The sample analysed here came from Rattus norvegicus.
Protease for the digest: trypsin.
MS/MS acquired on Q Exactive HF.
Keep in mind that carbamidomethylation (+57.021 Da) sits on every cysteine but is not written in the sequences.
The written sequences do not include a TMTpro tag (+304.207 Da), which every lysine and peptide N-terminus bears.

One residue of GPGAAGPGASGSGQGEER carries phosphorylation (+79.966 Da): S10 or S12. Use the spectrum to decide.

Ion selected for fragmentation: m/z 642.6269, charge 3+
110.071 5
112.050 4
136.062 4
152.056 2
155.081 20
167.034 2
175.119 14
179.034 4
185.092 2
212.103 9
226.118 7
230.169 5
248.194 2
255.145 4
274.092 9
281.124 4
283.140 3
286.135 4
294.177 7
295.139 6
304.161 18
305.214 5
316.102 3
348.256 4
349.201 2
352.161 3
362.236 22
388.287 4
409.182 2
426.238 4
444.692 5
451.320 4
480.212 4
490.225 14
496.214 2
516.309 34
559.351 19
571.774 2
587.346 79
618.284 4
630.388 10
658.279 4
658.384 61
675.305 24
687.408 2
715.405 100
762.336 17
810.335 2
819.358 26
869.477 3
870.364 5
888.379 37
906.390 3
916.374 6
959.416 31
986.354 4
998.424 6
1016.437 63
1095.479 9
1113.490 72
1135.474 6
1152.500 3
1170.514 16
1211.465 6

The modification is assigned to S10: GPGAAGPGAS[+79.9663]GSGQGEER. Modification at S10 explains y7 at 762.336 and y8 at 819.358; modification at S12 does not.

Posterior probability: 99%
Explained peaks: 155.081 (int(PG)), 175.119 (y1), 212.103 (int(GPG)), 226.118 (int(PGA)), 283.140 (int(AGPG)), 304.161 (y2), 305.214 (intact tag), 362.236 (b1), 444.692 (y9-H3PO4(2+)), 480.212 (y10-H3PO4(2+)), 490.225 (y4), 516.309 (b3), 559.351 (a4), 587.346 (b4), 618.284 (y5), 630.388 (a5), 658.279 (y6-NH3), 658.384 (b5), 675.305 (y6), 687.408 (a6), 715.405 (b6), 762.336 (y7), 819.358 (y8), 869.477 (b8), 888.379 (y9-H3PO4), 959.416 (y10-H3PO4), 986.354 (y9), 1016.437 (y11-H3PO4), 1113.490 (y12-H3PO4), 1170.514 (y13-H3PO4), 1211.465 (y12)